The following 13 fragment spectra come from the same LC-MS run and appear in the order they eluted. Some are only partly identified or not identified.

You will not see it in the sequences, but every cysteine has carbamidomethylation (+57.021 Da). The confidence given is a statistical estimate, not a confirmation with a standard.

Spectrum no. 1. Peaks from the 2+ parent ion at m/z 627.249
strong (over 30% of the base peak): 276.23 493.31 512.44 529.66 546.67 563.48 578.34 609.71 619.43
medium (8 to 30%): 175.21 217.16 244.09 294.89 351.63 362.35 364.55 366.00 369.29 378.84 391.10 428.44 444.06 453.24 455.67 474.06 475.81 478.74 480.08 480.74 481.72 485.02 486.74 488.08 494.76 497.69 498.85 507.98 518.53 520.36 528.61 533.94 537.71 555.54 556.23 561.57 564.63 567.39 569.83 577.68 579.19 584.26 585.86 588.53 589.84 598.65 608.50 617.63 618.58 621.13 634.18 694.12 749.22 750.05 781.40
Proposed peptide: SSSEGGDAGN[Deamidated]DTR (0.95)
Chemical formula: C45H72N16O26 | Calculated monoisotopic mass: 1252.4804 Da
Fragment matches: 276.23 y2 | 563.48 y5 | 634.18 y6 | 749.22 y7 | 244.09 b3-H2O | 175.21 y1 or b2 | 391.10 b4 or y3 | 564.63 y5 13C

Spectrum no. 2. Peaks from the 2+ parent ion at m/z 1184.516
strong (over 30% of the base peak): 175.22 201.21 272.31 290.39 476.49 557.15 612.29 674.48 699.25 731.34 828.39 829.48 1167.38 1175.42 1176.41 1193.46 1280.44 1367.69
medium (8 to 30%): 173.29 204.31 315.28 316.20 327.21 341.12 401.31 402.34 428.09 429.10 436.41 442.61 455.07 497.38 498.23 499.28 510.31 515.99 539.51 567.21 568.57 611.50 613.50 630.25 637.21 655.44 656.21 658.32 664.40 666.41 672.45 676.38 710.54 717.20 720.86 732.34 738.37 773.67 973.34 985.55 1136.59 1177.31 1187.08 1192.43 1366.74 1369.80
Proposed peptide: unknown

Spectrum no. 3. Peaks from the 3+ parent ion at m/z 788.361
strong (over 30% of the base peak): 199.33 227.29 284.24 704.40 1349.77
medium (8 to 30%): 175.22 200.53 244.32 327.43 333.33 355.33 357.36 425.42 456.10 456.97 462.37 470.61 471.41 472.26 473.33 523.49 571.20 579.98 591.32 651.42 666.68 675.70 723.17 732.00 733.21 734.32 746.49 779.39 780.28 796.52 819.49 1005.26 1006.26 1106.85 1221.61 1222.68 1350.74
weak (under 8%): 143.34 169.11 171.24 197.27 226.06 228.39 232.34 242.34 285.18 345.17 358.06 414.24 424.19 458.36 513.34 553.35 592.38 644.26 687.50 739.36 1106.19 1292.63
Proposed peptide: DSFDDRGPSLNPVLDYDHGSR as its M+1 isotope (0.25); alternatively none of these (0.75)
Fragment matches: 175.22 y1 | 456.10 y4 | 571.20 y5 | 734.32 y6 | 425.42 y7++ | 579.98 y10++ | 651.42 b12++ | 553.35 y5-H2O

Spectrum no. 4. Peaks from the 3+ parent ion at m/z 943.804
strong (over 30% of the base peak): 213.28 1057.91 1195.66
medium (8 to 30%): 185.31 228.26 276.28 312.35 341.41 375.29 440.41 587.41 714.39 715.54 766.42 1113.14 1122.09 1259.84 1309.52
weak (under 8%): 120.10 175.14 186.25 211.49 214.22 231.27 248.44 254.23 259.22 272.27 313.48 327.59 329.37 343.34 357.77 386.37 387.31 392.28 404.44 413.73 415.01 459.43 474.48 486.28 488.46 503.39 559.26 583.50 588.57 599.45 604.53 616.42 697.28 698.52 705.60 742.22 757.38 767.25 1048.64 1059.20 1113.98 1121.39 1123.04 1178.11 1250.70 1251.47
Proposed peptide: VIVQFQPSSVPDEWGTTQ[Deamidated]DGQTRPR (0.60); alternatively VIVQFQ[Deamidated]PSSVPDEWGTTQDGQTRPR (0.10); alternatively none of these (0.30)
The doubt is over which residue is modified.
Fragment matches for the first candidate: 175.14 y1 | 272.27 y2 | 329.37 y5++ | 357.77 y6++ | 1057.91 y19++ | 1122.09 y20++ | 1195.66 y21++ | 1259.84 y22++ | 1309.52 y23++ | 213.28 b2 | 312.35 b3 | 440.41 b4 | 587.41 b5 | 254.23 y2-H2O | 1113.14 y20-H2O++ | 1250.70 y22-H2O++ | 698.52 b6-NH3 | 185.31 a2 | 120.10 immonium F | 588.57 b5 13C

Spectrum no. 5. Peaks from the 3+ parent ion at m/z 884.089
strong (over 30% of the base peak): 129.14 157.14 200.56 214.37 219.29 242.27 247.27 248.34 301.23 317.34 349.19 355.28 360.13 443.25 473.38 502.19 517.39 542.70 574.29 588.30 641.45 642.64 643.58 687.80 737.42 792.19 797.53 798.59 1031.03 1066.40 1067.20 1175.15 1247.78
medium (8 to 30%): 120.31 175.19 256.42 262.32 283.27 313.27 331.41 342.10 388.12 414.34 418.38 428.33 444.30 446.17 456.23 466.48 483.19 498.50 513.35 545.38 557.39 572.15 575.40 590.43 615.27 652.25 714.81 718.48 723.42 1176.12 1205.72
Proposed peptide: GVGSSMAQLLTCAAQGN[Deamidated]EHYTGVAAR (0.90)
Chemical formula: C109H176N34O39S2 | Calculated monoisotopic mass: 2649.2275 Da
Fragment matches: 175.19 y1 | 317.34 y3 | 473.38 y5 | 574.29 y6 | 737.42 y7 | 588.30 y11++ | 723.42 y14++ | 1031.03 y19++ | 1066.40 y20++ | 1247.78 y24++ | 157.14 b2 | 301.23 b4 | 388.12 b5 | 590.43 b7 | 718.48 b8 | 1205.72 b12 | 456.23 y5-NH3 | 557.39 y6-NH3 | 283.27 b4-H2O | 129.14 a2 | 687.80 y13++ or y19+++ | 575.40 y6 13C

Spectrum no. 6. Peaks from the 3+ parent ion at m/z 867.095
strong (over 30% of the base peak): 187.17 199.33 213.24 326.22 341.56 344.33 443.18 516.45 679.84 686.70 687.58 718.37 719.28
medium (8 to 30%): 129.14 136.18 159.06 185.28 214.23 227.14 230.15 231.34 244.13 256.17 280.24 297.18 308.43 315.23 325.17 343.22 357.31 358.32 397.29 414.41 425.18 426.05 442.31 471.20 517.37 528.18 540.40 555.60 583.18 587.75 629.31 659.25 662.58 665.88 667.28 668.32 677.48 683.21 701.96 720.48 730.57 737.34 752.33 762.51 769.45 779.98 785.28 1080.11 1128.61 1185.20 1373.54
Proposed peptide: ETLVQDNIQWPTGLAVDYHNER as its M+1 isotope (0.25); alternatively ETLVQDNIQWPTGLAVDYHN[Deamidated]ER (0.10); alternatively ETLVQ[Deamidated]DNIQWPTGLAVDYHNER (0.05); alternatively none of these (0.60)
Fragment matches for the first candidate: 555.60 y4 | 718.37 y5 | 686.70 y12++ | 231.34 b2 | 344.33 b3 | 443.18 b4 | 213.24 b2-H2O | 326.22 b3-H2O | 136.18 immonium Y | 159.06 immonium W

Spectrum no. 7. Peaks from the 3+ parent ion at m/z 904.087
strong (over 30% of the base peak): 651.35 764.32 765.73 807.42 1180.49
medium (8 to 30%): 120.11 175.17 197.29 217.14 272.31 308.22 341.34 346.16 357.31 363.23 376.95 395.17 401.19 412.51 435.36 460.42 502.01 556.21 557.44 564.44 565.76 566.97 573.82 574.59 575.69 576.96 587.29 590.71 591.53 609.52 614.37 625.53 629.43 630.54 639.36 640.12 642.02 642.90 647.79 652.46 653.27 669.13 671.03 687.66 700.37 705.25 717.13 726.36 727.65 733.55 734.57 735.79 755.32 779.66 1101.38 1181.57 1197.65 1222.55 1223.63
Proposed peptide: NTCEHIYDFPPLSEELISEM[Oxidation]IR as its M+1 isotope (0.40); alternatively N[Deamidated]TCEHIYDFPPLSEELISEM[Oxidation]IR (0.30); alternatively none of these (0.30)
The 1 Da shift has two readings: isotope or deamidation.
Fragment matches for the first candidate: 175.17 y1 | 435.36 y3 | 564.44 y4 | 651.35 y5 | 764.32 y6 | 1222.55 y10 | 717.13 y12++ | 765.73 y13++ | 755.32 b6 | 1180.49 b9 | 590.71 b9++ | 639.36 b10++ | 120.11 immonium F | 652.46 y5 13C | 1181.57 b9 13C | 1223.63 y10 13C

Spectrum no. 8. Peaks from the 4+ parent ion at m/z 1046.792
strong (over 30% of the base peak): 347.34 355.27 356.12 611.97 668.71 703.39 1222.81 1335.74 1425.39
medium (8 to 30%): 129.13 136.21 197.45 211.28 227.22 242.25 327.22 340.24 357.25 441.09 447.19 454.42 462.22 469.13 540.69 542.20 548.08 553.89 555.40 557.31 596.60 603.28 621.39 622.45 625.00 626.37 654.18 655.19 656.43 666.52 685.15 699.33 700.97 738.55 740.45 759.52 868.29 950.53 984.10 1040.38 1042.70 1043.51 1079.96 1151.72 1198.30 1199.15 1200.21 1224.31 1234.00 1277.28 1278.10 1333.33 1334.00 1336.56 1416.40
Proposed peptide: KIIPTLEEGLQLPSPTATSQLPLESDAVECLN[Deamidated]YQHYK (0.55); alternatively KIIPTLEEGLQLPSPTATSQLPLESDAVECLNYQHYK as its M+1 isotope (0.15); alternatively KIIPTLEEGLQLPSPTATSQ[Deamidated]LPLESDAVECLNYQHYK (0.05); alternatively none of these (0.25)
Fragment matches for the first candidate: 447.19 y3 | 738.55 y5 | 984.10 y16++ | 1234.00 y21++ | 1333.33 y23++ | 950.53 y25+++ | 242.25 b2 | 355.27 b3 | 666.52 b6 | 548.08 b10++ | 1222.81 b11 | 611.97 b11++ | 1335.74 b12 | 668.71 b12++ | 129.13 y1-H2O | 557.31 y4-H2O | 327.22 a3 | 1425.39 y25++ or y11 | 136.21 immonium Y | 1336.56 b12 13C

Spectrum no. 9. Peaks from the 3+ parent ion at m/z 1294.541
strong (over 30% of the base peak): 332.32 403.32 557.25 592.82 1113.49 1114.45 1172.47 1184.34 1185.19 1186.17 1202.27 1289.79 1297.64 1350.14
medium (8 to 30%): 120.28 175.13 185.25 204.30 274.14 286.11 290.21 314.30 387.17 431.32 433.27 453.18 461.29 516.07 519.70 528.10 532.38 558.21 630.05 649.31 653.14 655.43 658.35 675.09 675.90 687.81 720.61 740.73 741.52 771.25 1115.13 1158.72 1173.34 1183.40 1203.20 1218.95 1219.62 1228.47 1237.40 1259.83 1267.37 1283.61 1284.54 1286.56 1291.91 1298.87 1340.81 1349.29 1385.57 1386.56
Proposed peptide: TSDSFDKFDFCEPSFVTGNCLEIAPDCCQYDR as its M+1 isotope (0.50); alternatively TSDSFDKFDFCEPSFVTGN[Deamidated]CLEIAPDCCQYDR (0.35); alternatively none of these (0.15)
The 1 Da shift has two readings: isotope or deamidation.
Fragment matches for the first candidate: 175.13 y1 | 290.21 y2 | 453.18 y3 | 741.52 y5 | 1113.49 y8 | 557.25 y8++ | 1184.34 y9 | 592.82 y9++ | 1297.64 y10 | 649.31 y10++ | 653.14 b6 | 1228.47 b21++ | 1349.29 b23++ | 286.11 b3-H2O | 1172.47 b10-H2O | 1283.61 b22-H2O++ | 120.28 immonium F | 1114.45 y8 13C | 1173.34 b10-H2O 13C

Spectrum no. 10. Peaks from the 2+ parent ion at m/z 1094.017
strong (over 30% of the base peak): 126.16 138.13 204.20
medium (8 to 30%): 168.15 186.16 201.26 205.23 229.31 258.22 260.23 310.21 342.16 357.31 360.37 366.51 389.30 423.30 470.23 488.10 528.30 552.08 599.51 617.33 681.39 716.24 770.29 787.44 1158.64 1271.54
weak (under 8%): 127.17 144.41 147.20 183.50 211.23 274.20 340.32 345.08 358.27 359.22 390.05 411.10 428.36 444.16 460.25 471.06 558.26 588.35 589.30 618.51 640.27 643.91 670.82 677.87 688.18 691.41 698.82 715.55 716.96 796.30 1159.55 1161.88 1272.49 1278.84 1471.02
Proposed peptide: EVMQEVAQLSQFDEELYK as its M+1 isotope (0.80); alternatively EVMQEVAQ[Deamidated]LSQFDEELYK (0.05); alternatively none of these (0.15)
Fragment matches for the first candidate: 147.20 y1 | 310.21 y2 | 423.30 y3 | 552.08 y4 | 681.39 y5 | 796.30 y6 | 1158.64 y9 | 1271.54 y10 | 229.31 b2 | 360.37 b3 | 488.10 b4 | 617.33 b5 | 716.24 b6 | 787.44 b7 | 691.41 y11-H2O++ | 211.23 b2-H2O | 342.16 b3-H2O | 470.23 b4-H2O | 770.29 b7-NH3 | 201.26 a2 | 460.25 a4 | 618.51 b5 13C | 1159.55 y9 13C | 1272.49 y10 13C

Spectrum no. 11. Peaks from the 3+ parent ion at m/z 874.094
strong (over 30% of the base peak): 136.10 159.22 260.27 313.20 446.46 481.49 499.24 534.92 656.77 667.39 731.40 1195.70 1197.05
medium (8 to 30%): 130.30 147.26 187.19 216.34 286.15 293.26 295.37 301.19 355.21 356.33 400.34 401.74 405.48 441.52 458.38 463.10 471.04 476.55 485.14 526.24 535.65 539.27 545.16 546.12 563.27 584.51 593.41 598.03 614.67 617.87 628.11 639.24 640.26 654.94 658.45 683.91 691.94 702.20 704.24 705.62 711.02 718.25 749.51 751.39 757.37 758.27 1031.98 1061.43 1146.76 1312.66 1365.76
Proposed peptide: SVPSQPQESTN[Deamidated]VGLYEGDWVWLK (0.65); alternatively SVPSQPQ[Deamidated]ESTNVGLYEGDWVWLK (0.20); alternatively none of these (0.15)
Fragment matches for the first candidate: 147.26 y1 | 260.27 y2 | 446.46 y3 | 731.40 y5 | 1195.70 y9 | 654.94 y10++ | 1365.76 y11 | 1061.43 y18++ | 187.19 b2 | 499.24 b5 | 1312.66 b13 | 656.77 b13++ | 136.10 immonium Y | 159.22 immonium W

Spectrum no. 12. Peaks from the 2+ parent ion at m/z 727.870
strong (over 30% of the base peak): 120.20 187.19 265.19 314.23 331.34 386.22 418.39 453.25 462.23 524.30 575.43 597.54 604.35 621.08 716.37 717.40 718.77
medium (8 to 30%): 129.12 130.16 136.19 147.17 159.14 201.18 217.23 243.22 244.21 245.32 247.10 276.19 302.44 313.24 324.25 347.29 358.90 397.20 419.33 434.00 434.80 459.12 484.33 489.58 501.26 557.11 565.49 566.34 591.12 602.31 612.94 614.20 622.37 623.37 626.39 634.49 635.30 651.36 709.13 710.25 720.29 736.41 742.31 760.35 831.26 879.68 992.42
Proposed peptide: DASGMLYNLASAIK as its M+1 isotope (0.90)
Chemical formula: C63H104N16O21S | Calculated monoisotopic mass: 1452.7283 Da
Fragment matches: 147.17 y1 | 418.39 y4 | 489.58 y5 | 602.31 y6 | 716.37 y7 | 358.90 y7++ | 879.68 y8 | 591.12 y11++ | 634.49 y12++ | 187.19 b2 | 462.23 b5 | 575.43 b6 | 129.12 y1-H2O | 130.16 y1-NH3 | 243.22 y2-NH3 | 159.14 a2 | 313.24 b4-H2O or y3-H2O | 331.34 y3 or b4 | 718.77 p-H2O++ | 136.19 immonium Y | 419.33 y4 13C

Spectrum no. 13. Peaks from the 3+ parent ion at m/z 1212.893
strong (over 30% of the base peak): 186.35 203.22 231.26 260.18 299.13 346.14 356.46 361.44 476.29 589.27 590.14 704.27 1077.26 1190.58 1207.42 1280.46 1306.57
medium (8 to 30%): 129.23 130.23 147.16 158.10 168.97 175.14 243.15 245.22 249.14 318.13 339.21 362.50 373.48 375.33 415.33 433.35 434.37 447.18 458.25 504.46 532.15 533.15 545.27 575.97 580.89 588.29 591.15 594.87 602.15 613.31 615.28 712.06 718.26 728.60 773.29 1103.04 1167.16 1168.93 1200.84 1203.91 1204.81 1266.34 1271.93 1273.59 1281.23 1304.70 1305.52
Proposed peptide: MVDEDQDEEEEKDSILGQLQNLQNMDLDTIK as its M+1 isotope (0.40); alternatively MVDEDQDEEEEKDSILGQ[Deamidated]LQNLQNMDLDTIK (0.30); alternatively MVDEDQDEEEEKDSILGQLQ[Deamidated]NLQNMDLDTIK (0.05); alternatively none of these (0.25)
Fragment matches for the first candidate: 147.16 y1 | 260.18 y2 | 361.44 y3 | 476.29 y4 | 589.27 y5 | 704.27 y6 | 1077.26 y9 | 1190.58 y10 | 1304.70 y11 | 1273.59 y22++ | 1168.93 y30+++ | 231.26 b2 | 346.14 b3 | 718.26 b6 | 1280.46 b22++ | 243.15 y2-NH3 | 458.25 y4-H2O | 203.22 a2 | 318.13 a3 | 447.18 a4 | 362.50 y3 13C | 1305.52 y11 13C

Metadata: The sample was prepared from Mus musculus. The sample: material: retina; genotype: RhoP23H/WT heterozygous; health: retinitis pigmentosa model (autosomal dominant). The digestion used trypsin. These are HCD spectra acquired on Orbitrap Fusion Lumos. Fragments were measured at unit resolution, so match them within 0.5 m/z.